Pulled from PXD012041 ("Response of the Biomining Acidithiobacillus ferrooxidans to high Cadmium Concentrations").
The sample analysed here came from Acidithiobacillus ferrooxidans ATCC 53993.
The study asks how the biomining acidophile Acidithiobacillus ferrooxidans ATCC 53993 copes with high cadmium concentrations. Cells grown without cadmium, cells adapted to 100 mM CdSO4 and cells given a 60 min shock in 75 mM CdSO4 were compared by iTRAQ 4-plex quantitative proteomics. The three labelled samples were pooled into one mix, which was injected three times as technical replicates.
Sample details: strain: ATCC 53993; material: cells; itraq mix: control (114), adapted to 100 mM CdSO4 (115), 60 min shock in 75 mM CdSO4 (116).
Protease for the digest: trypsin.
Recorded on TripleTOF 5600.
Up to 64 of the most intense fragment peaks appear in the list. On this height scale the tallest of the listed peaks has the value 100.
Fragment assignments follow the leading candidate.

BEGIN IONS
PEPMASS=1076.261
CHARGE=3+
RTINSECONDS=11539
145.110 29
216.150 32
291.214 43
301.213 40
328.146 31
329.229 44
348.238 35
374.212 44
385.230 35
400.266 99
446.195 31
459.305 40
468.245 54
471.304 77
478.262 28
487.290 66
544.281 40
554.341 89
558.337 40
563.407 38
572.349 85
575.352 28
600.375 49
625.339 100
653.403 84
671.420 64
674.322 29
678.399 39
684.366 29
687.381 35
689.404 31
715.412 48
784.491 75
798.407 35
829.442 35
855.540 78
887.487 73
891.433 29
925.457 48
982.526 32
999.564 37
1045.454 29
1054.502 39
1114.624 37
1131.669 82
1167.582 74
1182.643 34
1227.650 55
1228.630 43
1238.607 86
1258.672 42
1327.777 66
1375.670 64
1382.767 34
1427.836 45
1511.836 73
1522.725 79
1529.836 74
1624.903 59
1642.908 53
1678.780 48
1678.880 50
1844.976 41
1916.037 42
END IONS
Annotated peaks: 625.339 y5 | 925.457 y8 | 1054.502 y9 | 1167.582 y10 | 1238.607 y11 | 1375.670 y12 | 1522.725 y13 | 216.150 b1 | 329.229 b2 | 400.266 b3 | 471.304 b4 | 572.349 b5 | 671.420 b6 | 784.491 b7 | 855.540 b8 | 554.341 b5-18 | 653.403 b6-18 | 468.245 int PALAD | 145.110 whole tag
Proposed sequence: [iTRAQ4plex]-ALAATVLAIPALADLGVFHALEQGDFFVGR
Est. probability: 99%
Mods: an iTRAQ 4-plex tag on the N-terminus
Elemental formula: C148[13C]3H236N37[15N]O40
Theoretical neutral mass: 3225.7672 Da
Bond coverage: 15 of 29
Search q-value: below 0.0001
Residues the ladder does not order: I9-V17, Q23-D25, F26-R30